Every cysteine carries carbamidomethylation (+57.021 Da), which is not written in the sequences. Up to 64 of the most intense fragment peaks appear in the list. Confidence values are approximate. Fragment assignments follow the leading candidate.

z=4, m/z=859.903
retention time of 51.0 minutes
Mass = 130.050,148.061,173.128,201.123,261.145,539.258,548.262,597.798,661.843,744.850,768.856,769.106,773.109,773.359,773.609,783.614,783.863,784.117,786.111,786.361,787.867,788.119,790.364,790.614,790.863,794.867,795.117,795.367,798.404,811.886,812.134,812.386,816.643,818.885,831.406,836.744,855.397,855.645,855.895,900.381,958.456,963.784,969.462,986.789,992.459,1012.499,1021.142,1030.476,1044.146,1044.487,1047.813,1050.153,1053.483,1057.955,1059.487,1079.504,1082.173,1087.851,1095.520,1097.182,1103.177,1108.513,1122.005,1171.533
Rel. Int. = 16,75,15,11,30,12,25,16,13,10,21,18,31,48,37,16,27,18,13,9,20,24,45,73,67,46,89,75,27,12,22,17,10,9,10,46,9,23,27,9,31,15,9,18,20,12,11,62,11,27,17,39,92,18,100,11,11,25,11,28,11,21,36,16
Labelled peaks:
y(1) 148.06
y(2) 261.15
y(15)^2 900.38
y(18)^2 1057.96
y(19)^2 1122.01
y(20)^2 1171.53
y(25)^3 969.46
y(27)^4 788.12
y(28)^3 1079.50
y(29)^3 1108.51
b(9) 958.46
b(10) 1095.52
b(10)^2 548.26
b(11)^2 597.80
b(12)^2 661.84
b(21)^3 798.40
b(22)^3 836.74
b(26)^3 992.46
b(27)^3 1030.48
b(28)^3 1059.49
b(29)^3 1097.18
y(1)-H2O 130.05
b(10)-H2O^2 539.26
p-H2O^4 855.40
p-NH3^4 855.65
p-NH3^4 M+1 855.90
Assignment: (ac)-ASSNEARVTHVKVSENRDRVDDYCGSNSLE - near certain
Modifications: acetylation on the N-terminus
Monoisotopic mass: 3435.5709 Da
Bonds covered: 15 of 29
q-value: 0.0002
Source protein: Uncharacterized protein LOC113496134 (LOC113496134, A0A7E5VRY9)
Organism: Trichoplusia ni
Measured neutral mass: 3435.583 Da

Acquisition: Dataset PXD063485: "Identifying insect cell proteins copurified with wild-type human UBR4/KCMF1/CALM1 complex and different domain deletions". Species sampled: Trichoplusia ni. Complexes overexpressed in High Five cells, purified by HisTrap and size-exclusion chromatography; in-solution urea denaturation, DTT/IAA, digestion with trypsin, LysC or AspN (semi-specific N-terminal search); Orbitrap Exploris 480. The sample: strain: High Five cells; material: purified recombinant human UBR4/KCMF1/CALM1 complex with copurified insect proteins; extract: HisTrap affinity and size-exclusion purification. The digest was prepared with Asp-N. Instrument: Orbitrap Exploris 480; fragmentation: HCD.